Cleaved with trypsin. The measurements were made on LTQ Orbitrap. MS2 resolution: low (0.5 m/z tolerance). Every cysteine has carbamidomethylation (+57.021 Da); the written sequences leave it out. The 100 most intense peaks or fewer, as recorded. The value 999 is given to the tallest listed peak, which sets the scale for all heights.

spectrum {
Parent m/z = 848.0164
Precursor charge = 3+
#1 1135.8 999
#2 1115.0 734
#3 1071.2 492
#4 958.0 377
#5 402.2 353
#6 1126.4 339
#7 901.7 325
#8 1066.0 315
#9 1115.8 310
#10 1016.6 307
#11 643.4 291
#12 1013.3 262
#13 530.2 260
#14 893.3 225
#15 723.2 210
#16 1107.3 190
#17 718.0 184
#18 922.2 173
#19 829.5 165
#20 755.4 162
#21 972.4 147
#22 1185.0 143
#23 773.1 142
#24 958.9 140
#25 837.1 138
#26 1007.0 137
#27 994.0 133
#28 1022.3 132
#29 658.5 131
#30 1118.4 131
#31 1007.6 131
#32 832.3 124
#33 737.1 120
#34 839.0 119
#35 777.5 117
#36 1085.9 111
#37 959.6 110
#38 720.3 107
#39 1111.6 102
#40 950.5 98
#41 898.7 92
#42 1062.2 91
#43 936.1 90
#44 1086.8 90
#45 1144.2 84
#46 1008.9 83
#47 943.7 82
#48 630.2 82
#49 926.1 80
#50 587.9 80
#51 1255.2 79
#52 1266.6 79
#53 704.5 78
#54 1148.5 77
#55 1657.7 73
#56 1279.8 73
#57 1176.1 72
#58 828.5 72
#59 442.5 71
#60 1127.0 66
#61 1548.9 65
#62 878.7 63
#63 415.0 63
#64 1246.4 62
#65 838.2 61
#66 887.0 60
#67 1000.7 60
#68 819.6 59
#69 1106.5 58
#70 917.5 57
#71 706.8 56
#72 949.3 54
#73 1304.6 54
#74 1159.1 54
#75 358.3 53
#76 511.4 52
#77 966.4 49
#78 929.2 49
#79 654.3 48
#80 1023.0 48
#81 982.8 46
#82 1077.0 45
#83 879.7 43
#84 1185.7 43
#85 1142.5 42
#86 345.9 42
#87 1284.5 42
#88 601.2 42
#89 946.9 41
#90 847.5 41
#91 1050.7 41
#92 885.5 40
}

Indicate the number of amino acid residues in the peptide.
Number of residues: 21.

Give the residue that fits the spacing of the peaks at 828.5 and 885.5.
The spacing of 57.0 matches glycine (G), whose residue mass is 57.0.

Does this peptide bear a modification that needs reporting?
Yes. Mods: phosphorylation on S1 and oxidation on M2.

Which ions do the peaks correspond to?
402.2 (y3 +QVR), 530.2 (y4 +Q), 643.4 (y5 +L), 828.5 (y7 +GQ), 415.0 (y7 2+), 885.5 (y8 +G), 630.2 (y11 2+ +EED), 837.1 (y14 2+ +ERE), 1016.6 (y17 2+ +DED), 1066.0 (y18 2+ +V), 1115.0 (y19 2+ +P), 755.4 (b6), 1284.5 (b10), 1657.7 (b13 +EED), 829.5 (b13 2+), 950.5 (b16 2+ +GGQ), 1007.0 (b17 2+ +L), 1071.2 (b18 2+ +Q), 1111.6 (y10-H2O), 658.5 (b11-H3PO4 2+), 723.2 (b12-H3PO4 2+), 901.7 (b16-H3PO4 2+), 958.0 (b17-H3PO4 2+), 1022.3 (b18-H3PO4 2+), 1062.2 (b18-H2O 2+), 1085.9 (b19-H3PO4 2+), 1135.8 (b20-H3PO4 2+), 1126.4 (b19-H2O 2+ or b19-NH3 2+)

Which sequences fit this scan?
S(+79.97)M(+15.99)PVDEDEREEEDGGQLQQVR - 99%